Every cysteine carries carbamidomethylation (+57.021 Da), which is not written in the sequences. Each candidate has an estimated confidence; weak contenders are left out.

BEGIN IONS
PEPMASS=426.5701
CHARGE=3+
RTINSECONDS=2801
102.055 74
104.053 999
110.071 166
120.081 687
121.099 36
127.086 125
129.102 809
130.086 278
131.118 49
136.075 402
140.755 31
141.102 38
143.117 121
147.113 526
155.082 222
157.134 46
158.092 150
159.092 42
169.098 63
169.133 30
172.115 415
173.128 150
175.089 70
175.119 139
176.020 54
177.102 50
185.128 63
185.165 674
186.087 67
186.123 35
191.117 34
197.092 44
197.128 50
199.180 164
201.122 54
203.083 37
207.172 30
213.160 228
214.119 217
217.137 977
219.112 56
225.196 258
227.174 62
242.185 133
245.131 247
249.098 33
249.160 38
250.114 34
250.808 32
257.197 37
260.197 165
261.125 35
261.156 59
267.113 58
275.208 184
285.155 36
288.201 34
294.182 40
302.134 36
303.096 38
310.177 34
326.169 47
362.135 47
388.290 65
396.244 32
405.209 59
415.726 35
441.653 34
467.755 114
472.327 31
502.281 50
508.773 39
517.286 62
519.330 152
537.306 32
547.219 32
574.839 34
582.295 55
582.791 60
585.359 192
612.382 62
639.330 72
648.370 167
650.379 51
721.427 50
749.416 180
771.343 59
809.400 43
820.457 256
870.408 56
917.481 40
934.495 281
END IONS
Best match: MLVNATEMLKK
Reliability: high, 99%
Modifications: none
Elemental formula: C55H100N14O16S2
Calculated mass: 1276.6883 Da
Matched intensity: 45%
Cleavages seen: 9 of 10
Neutral mass: 1276.688 Da
Peak labels: {"102.055": "imm. E", "104.053": "imm. M", "129.102": "y1-H2O+", "130.086": "y1-NH3+", "147.113": "y1+", "217.137": "a2+", "245.131": "b2+", "257.197": "y2-H2O+", "275.208": "y2+", "285.155": "int VNA", "302.134": "int ATE", "362.135": "int TEM", "388.290": "y3+", "467.755": "y8++", "508.773": "y9-NH3++", "517.286": "y9++", "519.330": "y4+", "648.370": "y5+", "749.416": "y6+", "820.457": "y7+", "917.481": "y8-NH3+", "934.495": "y8+"}

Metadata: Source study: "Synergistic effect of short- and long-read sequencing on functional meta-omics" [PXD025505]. Sample details: organism: human gut metagenome; material: feces; clinical group: healthy; extract: protein fraction from sequential DNA/RNA/protein extraction, in-gel tryptic digest. For digestion, trypsin was used. MS used: Q Exactive HF.